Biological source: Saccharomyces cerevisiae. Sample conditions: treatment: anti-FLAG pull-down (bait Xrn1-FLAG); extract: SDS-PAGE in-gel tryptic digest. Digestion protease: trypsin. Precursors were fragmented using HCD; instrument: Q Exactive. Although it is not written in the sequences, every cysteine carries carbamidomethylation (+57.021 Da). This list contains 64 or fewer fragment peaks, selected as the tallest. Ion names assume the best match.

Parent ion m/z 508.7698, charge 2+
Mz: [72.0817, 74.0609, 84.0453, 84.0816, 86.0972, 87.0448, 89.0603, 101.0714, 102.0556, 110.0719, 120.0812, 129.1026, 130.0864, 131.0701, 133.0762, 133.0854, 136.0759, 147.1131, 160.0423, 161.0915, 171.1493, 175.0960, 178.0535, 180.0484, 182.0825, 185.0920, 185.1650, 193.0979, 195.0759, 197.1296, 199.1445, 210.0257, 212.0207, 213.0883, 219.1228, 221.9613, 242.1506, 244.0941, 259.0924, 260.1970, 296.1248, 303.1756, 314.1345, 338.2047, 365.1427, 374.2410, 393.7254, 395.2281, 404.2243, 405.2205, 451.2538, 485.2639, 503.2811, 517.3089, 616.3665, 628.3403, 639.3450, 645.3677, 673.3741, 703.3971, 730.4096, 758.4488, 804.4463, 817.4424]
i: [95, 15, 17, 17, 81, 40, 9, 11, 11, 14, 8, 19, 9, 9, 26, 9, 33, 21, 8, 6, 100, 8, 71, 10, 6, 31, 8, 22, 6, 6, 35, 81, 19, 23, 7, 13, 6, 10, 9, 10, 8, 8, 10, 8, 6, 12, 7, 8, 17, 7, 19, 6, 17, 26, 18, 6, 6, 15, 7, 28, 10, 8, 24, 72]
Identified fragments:
ion	m/z
Imm-T	74.0609
Imm-E-H2O	84.0453
Imm-K-NH3	84.0816
Imm-L/I	86.0972
Imm-E	102.0556
y(1)-H2O	129.1026
y(1)-NH3	130.0864
y(1)	147.1131
a(2)	185.0920
b(2)-H2O	195.0759
b(2)	213.0883
y(2)	260.1970
b(3)-H2O	296.1248
b(3)	314.1345
y(3)	374.2410
y(7)-H2O^2	393.7254
y(8)^2	451.2538
y(4)	503.2811
y(5)	616.3665
y(6)	703.3971
y(7)	804.4463
Peptide: DPTSIENIK
Est. probability: 99%
Competing matches: none
Modified residues: none | Formula: C43H73N11O17 | Calculated monoisotopic mass: 1015.5186 Da | Mass error: +6.3 ppm | Bonds covered: 8 of 8 | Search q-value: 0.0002 | Residues whose order the peaks leave open: none